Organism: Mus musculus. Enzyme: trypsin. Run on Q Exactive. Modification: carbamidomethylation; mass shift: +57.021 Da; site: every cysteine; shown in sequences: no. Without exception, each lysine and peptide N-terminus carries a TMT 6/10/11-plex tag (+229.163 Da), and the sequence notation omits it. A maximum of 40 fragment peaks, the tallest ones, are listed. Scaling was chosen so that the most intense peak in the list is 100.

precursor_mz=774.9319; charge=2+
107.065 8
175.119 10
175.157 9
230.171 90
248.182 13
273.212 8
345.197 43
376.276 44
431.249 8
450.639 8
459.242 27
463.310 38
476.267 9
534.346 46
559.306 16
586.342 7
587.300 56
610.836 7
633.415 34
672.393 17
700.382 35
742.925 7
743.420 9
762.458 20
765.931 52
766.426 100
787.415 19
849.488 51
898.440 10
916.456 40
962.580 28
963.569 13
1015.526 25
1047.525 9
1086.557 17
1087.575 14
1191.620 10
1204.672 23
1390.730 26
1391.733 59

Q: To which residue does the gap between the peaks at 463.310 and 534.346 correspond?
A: The gap is 71.036, which matches alanine (A), residue mass 71.037.

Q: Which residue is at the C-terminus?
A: Lysine [K].

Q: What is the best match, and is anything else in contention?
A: DNQLSEVASK
Est. probability: 99%
Runners-up: -

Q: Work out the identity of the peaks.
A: 230.17 is tag ion | 345.20 is b1 | 376.28 is y1 | 431.25 is a2 | 459.24 is b2 | 463.31 is y2 | 534.35 is y3 | 559.31 is a3 | 587.30 is b3 | 633.42 is y4 | 672.39 is a4 | 700.38 is b4 | 762.46 is y5 | 765.93 is parent-18^2 | 766.43 is parent-17^2 | 787.42 is b5 | 849.49 is y6 | 898.44 is b6-18 | 916.46 is b6 | 962.58 is y7 | 1015.53 is b7 | 1086.56 is b8 | 1204.67 is y9

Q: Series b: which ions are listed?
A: b1, b2, b3, b4, b5, b6, b7 and b8.

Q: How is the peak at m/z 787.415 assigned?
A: At m/z 787.415 the ion is b5, which denotes the first 5 residues (DNQLS), charge 1+.